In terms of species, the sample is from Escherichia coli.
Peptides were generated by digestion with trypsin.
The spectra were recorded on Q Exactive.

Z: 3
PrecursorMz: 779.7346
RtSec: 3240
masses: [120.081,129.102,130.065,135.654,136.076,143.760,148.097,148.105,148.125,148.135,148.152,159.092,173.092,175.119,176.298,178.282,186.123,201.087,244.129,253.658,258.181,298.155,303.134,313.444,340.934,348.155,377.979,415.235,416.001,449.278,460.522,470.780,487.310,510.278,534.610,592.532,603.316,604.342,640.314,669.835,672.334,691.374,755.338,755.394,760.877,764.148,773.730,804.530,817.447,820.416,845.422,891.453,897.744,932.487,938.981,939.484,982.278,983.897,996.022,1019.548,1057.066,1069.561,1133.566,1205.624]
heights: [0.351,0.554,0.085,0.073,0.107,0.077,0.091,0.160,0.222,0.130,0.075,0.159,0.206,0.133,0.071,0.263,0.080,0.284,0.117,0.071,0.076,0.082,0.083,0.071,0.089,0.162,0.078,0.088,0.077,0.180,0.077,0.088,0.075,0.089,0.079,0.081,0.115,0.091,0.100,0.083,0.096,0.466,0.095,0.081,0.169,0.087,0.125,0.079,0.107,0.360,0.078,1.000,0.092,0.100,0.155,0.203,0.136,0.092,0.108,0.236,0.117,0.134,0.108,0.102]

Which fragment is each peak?
y1 (175.12) | y6 (604.34) | y7 (691.37) | y8 (820.42) | y9 (891.45) | y10 (1019.55) | y10 2+ (510.28) | y11 (1205.62) | y11 2+ (603.32) | y13 2+ (760.88) | y16 2+ (938.98) | b2 (201.09) | b3 (348.16) | b7 (817.45) | y3-H2O 2+ (186.12) | a2 (173.09) | parent-H2O 3+ (773.73) | int(DK) (244.13) | immonium F (120.08) | immonium W (159.09) | y16 2+ M+1 (939.48)

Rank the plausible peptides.
EAFIDKIWEWKAESGGTITR [almost certain, 99%]

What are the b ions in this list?
b2, b3 and b7.

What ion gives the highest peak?
The peak at m/z 891.453 comes from y9, that is, the last 9 residues (AESGGTITR), charge 1+.

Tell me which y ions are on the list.
y1, y6, y7, y8, y9, y10, y11, y13 and y16.